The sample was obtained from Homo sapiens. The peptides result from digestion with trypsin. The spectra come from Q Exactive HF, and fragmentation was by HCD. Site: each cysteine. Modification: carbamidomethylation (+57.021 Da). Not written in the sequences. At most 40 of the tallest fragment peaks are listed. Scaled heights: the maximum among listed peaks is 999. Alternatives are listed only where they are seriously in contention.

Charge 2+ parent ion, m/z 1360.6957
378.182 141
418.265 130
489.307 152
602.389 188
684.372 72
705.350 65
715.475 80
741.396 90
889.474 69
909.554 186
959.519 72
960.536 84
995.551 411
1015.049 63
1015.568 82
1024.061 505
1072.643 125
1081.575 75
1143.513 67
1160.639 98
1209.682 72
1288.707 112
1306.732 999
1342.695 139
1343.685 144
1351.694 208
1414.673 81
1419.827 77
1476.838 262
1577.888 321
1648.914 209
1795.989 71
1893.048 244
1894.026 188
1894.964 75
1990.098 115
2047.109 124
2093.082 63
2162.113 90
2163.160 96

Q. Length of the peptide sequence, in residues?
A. Length: 25 residues.

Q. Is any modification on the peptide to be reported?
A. Modifications to report: none.

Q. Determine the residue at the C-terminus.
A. K, lysine.

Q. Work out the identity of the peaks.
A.
418.265 → y4
489.307 → y5 +A
602.389 → y6 +L
715.475 → y7 +I
909.554 → y9 +GH
1209.682 → y11 +HY
1306.732 → y12 +P
1419.827 → y13 +L
1476.838 → y14 +G
1577.888 → y15 +T
1648.914 → y16 +A
1795.989 → y17 +F
1893.048 → y18 +P
1990.098 → y19 +P
995.551 → y19^2
2047.109 → y20 +G
1024.061 → y20^2
1081.575 → y21^2 +D
1143.513 → b10
1414.673 → b13 +TGL
1288.707 → y12-18
1015.049 → y20-18^2
378.182 → b3-18
1351.694 → p-18^2
705.350 → int. PHYGHI

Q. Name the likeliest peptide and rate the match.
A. FTFYDGPPFATGLPHYGHILAGTIK, 99%